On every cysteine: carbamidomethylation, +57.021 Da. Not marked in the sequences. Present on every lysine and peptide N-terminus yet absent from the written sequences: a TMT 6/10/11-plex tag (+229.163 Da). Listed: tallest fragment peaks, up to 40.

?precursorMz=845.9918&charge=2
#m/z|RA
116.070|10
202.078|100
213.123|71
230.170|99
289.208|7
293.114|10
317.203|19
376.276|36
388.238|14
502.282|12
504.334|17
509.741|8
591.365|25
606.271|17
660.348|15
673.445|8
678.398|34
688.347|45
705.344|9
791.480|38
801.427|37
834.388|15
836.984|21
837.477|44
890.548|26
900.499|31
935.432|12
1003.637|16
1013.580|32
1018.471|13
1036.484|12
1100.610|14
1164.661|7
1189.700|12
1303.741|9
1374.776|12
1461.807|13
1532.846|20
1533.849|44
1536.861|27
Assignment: SANGEIVLSSQK
Chance of being right: 99%
Modified residues: only the fixed ones
Molecular formula: C67[13C]8H129N17[15N]2O24
Intensity explained: 61%
Cleavages seen: 10 of 11
Peaks accounted for: 230.170 cleaved tag, 289.208 a(1), 317.203 b(1), 376.276 y(1), 388.238 b(2), 502.282 b(3), 504.334 y(2), 591.365 y(3), 660.348 a(5), 678.398 y(4), 688.347 b(5), 791.480 y(5), 801.427 b(6), 836.984 precursor-H2O(2+), 837.477 precursor-NH3(2+), 890.548 y(6), 900.499 b(7), 1003.637 y(7), 1013.580 b(8), 1100.610 b(9), 1189.700 y(9), 1303.741 y(10), 1374.776 y(11)

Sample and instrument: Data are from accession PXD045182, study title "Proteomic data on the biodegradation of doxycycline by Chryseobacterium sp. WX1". The sample is from Chryseobacterium sp. P567. Recorded for this sample: strain: WX1; material: cells; time: 24 h; medium: doxycycline degradation medium. Peptides were generated by digestion with trypsin. Note that the data were acquired on Orbitrap Exploris 480 with HCD fragmentation.